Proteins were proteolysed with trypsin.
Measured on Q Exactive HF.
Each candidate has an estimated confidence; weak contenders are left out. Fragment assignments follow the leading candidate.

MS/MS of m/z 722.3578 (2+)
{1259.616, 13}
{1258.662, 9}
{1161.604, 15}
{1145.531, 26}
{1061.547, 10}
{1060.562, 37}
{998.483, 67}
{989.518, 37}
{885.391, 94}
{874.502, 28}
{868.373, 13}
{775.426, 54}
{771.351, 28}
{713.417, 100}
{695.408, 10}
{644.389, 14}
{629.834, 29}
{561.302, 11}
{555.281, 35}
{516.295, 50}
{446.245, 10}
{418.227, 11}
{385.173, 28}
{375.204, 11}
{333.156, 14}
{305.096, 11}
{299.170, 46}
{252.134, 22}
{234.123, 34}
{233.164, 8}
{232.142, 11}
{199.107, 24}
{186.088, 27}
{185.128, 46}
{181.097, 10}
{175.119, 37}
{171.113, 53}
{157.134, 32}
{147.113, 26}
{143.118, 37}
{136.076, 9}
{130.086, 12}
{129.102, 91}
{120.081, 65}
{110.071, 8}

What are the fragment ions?
  175.119 y1 +R
  232.142 y2 +G
  418.227 y3 +W
  555.281 y4 +H
  771.351 y6 +SE
  885.391 y7 +N
  998.483 y8 +I
  1145.531 y9 +F
  1259.616 y10 +N
  185.128 b2 +IA
  299.170 b3 +N
  446.245 b4 +F
  868.373 y7-NH3
  157.134 a2
  333.156 int ANF
  375.204 int NFI
  110.071 H immonium
  120.081 F immonium

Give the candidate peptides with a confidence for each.
IANFINSEHWGR (prob. 99%)

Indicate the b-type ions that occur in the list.
b2, b3 and b4.